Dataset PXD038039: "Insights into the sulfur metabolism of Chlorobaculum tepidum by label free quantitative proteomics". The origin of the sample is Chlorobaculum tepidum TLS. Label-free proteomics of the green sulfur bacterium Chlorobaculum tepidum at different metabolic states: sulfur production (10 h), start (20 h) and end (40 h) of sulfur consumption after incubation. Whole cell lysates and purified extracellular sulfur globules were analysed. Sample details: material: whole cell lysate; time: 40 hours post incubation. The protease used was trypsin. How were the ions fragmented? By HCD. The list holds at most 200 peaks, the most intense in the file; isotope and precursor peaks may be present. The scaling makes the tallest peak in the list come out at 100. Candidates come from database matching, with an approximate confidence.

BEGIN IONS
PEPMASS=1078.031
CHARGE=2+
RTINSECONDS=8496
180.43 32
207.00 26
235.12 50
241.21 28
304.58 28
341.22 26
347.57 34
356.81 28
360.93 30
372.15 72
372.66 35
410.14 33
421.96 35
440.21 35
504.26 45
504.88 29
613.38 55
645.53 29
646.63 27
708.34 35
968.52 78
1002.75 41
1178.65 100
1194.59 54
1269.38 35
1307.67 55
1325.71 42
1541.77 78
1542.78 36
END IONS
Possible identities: {"ADNALEPHISANTIGFHYGK": "90%"}
Modified residues: none
Chemical formula: C96H143N27O30
Calculated mass: 2154.0494 Da
Matched intensity: 30%
Marked peaks: 372.15: b4, 504.26: y4, 708.34: y6, 1194.59: y11, 1307.67: y12, 1541.77: y14, 1542.78: y14 iso1